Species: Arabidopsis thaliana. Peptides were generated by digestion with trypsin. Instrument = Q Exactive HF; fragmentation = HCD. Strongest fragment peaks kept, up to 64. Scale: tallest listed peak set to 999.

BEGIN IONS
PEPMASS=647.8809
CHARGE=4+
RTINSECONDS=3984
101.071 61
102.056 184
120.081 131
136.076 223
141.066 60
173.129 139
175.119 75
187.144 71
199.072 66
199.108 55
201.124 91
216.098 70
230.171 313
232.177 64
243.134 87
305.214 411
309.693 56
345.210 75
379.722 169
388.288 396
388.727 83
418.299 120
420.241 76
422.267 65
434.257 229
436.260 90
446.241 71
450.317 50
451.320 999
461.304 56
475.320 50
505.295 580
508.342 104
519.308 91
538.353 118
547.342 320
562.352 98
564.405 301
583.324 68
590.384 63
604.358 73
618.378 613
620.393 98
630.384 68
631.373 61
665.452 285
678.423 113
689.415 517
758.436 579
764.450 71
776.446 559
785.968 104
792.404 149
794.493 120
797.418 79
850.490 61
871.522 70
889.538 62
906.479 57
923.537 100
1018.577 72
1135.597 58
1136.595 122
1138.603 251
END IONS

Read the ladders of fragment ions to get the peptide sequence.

From precursor m/z 647.8809 and charge 4+, the neutral mass comes to 2587.494 Da.

y-ion ladder, read starting at the C-terminus, from H2O plus a proton (19.018):
y1 451.320: +432.302 = K(+304.21)
y2 564.405: +113.085 = L/I
y3 665.452: +101.047 = T
y4 794.493: +129.041 = E
y5 923.537: +129.044 = E
What remains between the final y ion and the whole peptide (MH+)? 1664.96 = an unassigned stretch

The b ladder begins at 1.007 (a proton) and is read from the N-terminus:
b1 434.257: +433.250 = E with the terminal +304.21
b2 505.295: +71.038 = A
b3 618.378: +113.083 = L/I
b4 689.415: +71.037 = A
b5 776.446: +87.031 = S
b6 889.538: +113.092 = L/I
b7 1018.577: +129.039 = E

Across the two ladders, b 1018.577 to the complement of y 923.537: 647.40 = an unassigned stretch

What the steps support is [TMTpro]-EALASLE{647.40}EETLK[TMTpro]; they leave the rest open. Leu and Ile weigh the same, so both are written L.

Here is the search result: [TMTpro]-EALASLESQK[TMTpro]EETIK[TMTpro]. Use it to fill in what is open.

SQK[TMTpro] weighs 647.393, for the gap of 647.40.
The peptide's calculated mass is 2587.489 Da.

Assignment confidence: almost certain, 99%
Peaks accounted for:
* 101.071 = Q immonium
* 102.056 = E immonium
* 173.129 = internal SL-28
* 201.124 = internal SL
* 216.098 = internal SQ
* 243.134 = internal LE
* 305.214 = tag ion
* 434.257 = b1
* 451.320 = y1
* 505.295 = b2
* 562.352 = internal K[TMTpro]E
* 564.405 = y2
* 590.384 = a3
* 618.378 = b3
* 665.452 = y3
* 678.423 = y6^2
* 689.415 = b4
* 758.436 = b5-18
* 776.446 = b5
* 785.968 = y8^2
* 794.493 = y4
* 850.490 = y9^2
* 871.522 = b6-18
* 889.538 = b6
* 923.537 = y5
* 1018.577 = b7